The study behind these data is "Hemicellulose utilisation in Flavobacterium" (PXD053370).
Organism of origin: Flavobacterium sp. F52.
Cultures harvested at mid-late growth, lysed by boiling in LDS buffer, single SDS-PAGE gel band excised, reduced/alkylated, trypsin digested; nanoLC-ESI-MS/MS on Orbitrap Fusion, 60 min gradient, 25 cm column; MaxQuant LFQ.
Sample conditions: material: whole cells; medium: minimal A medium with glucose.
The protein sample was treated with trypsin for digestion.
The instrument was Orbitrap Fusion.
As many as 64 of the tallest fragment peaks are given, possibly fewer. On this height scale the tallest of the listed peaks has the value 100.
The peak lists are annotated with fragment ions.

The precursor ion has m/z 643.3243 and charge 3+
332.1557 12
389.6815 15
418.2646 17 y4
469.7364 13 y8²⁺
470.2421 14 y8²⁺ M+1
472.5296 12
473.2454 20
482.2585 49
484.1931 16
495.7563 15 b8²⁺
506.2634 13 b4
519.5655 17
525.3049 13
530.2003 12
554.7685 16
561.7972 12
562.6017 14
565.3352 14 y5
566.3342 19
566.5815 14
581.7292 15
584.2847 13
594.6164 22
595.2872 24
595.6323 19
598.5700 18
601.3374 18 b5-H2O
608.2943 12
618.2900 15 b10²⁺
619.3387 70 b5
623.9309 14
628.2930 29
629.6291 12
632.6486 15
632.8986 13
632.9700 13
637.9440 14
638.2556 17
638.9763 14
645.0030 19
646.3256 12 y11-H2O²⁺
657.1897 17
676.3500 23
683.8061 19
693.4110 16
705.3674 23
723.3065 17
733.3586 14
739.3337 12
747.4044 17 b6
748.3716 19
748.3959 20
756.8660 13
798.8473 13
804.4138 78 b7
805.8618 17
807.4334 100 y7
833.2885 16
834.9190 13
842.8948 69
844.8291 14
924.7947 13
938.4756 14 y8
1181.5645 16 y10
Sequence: KFTELQGWMNQFLASK
Reliability: 0.99
Also possible: none close
PTMs: none; Monoisotopic mass: 1926.9662 Da; Share of listed intensity explained: 33%; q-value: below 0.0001; Measured neutral mass: 1926.951 Da